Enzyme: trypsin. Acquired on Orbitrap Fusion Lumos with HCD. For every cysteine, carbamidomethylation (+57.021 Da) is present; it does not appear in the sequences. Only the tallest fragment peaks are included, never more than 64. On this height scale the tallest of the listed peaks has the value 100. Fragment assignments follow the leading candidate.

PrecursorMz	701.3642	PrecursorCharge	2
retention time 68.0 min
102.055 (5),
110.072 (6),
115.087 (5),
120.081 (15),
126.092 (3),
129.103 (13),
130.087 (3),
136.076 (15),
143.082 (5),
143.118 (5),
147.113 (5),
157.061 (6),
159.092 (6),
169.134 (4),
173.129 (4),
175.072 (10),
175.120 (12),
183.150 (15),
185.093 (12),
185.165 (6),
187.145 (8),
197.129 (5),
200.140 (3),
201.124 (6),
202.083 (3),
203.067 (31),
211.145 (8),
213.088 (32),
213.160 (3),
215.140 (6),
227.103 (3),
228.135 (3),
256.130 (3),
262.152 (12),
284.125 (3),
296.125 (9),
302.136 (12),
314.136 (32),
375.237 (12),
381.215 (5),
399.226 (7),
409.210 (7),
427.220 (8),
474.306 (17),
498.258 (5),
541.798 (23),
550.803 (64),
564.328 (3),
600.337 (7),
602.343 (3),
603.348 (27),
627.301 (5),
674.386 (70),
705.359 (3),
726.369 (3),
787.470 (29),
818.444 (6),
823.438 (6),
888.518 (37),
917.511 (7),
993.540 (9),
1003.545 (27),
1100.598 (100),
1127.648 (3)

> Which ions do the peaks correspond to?
  175.12 y1
  262.15 y2
  375.24 y3
  474.31 y4
  603.35 y5
  674.39 y6
  787.47 y7
  888.52 y8
  1003.55 y9
  1100.60 y10
  550.80 y10^2
  600.34 y11^2
  203.07 b2
  302.14 b3
  541.80 y10-H2O^2
  284.13 b3-H2O
  175.07 a2
  169.13 VP-CO internal
  173.13 LS-CO internal
  185.09 PD-CO internal
  185.17 VL-CO internal
  187.15 TL-CO internal
  197.13 VP internal
  201.12 LS internal
  213.09 PD internal
  213.16 VL internal
  215.14 TL internal
  296.13 PDT-H2O internal
  314.14 PDT internal
  427.22 PDTL internal
  498.26 PDTLA internal
  627.30 PDTLAE internal
  102.06 Imm-E

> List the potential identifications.
SDVPDTLAEVLSR - 0.99

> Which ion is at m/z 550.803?
m/z 550.803 is due to y10^2, that is, the last 10 residues (PDTLAEVLSR), charge 2+.

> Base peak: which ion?
At m/z 1100.598: y10, corresponding to the last 10 residues (PDTLAEVLSR), charge 1+.

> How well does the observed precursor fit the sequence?
Calculation gives m/z 701.3646, hence an error of -0.6 ppm.

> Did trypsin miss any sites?
Missed sites: 0.